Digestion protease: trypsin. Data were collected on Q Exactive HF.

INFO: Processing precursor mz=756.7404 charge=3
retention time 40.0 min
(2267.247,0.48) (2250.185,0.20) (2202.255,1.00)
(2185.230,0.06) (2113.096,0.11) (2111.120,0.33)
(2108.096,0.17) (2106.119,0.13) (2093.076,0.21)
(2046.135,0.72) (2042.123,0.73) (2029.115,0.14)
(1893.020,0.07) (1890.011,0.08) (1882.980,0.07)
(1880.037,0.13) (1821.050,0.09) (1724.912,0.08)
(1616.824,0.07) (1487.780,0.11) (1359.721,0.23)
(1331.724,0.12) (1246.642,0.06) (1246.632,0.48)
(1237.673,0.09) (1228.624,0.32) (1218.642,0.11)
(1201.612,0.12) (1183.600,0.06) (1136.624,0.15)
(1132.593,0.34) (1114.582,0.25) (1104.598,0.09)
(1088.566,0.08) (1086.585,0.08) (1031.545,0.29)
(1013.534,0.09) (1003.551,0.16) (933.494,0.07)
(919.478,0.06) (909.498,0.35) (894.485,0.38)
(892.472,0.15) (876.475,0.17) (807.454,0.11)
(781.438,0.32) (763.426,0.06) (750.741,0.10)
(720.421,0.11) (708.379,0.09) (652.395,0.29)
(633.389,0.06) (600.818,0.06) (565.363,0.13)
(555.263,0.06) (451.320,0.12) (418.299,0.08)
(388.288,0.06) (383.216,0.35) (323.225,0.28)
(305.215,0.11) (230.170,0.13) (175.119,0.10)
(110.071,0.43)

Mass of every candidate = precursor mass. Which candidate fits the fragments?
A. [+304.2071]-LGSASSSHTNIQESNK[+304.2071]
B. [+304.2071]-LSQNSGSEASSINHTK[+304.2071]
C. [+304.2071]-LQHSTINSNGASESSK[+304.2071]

[+304.2071]-LGSASSSHTNIQESNK[+304.2071], listed as A.

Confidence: 0.99
Ion assignments:
451.320,y1
565.363,y2
652.395,y3
781.438,y4
909.498,y5
1136.624,y7
1237.673,y8
418.299,b1
633.389,b4
720.421,b5
807.454,b6
894.485,b7
1031.545,b8
1132.593,b9
1246.632,b10
1359.721,b11
1487.780,b12
1616.824,b13
763.426,y4-H2O
892.472,y5-NH3
876.475,b7-H2O
1013.534,b8-H2O
1114.582,b9-H2O
1228.624,b10-H2O
1003.551,a8
1104.598,a9
1218.642,a10
1331.724,a11
750.741,parent-H2O^3
110.071,immonium H
305.215,whole tag